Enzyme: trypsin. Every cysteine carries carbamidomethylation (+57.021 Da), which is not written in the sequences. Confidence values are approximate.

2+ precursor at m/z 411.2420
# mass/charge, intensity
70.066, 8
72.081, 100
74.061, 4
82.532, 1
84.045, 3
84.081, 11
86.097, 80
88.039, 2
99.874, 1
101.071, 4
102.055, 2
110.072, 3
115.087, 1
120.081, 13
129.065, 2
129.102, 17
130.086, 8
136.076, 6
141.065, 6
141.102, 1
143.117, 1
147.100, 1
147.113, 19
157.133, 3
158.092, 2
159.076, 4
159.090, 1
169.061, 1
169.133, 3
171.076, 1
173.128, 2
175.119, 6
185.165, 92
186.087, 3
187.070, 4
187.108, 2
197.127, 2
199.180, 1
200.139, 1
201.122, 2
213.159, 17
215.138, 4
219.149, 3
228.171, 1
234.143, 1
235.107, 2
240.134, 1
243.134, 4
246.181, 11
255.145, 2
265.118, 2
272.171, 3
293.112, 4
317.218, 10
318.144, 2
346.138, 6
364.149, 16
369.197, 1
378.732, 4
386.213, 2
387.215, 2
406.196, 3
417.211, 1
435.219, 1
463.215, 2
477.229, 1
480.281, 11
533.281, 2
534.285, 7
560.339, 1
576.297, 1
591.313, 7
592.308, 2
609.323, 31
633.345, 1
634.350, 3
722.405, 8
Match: VIEYAVK, 0.99
Mods: none | Monoisotopic mass: 820.4695 Da | Intensity explained: 79% | Bond coverage: 6 of 6
Ion assignments:
ion	m/z
y1	147.113
y2	246.181
y3	317.218
y4	480.281
y5	609.323
y6	722.405
b2	213.159
b5	576.297
y1-H2O	129.102
y1-NH3	130.086
y2-H2O	228.171
y5-H2O	591.313
a2	185.165
int IE-CO	215.138
int YA	235.107
int IE	243.134
int EY-CO	265.118
int EY	293.112
int EYA-H2O	346.138
int EYA	364.149
int IEY	406.196
int EYAV	463.215
imm. V	72.081
imm. E-H2O	84.045
imm. K-NH3	84.081
imm. L/I	86.097
imm. E	102.055
imm. Y	136.076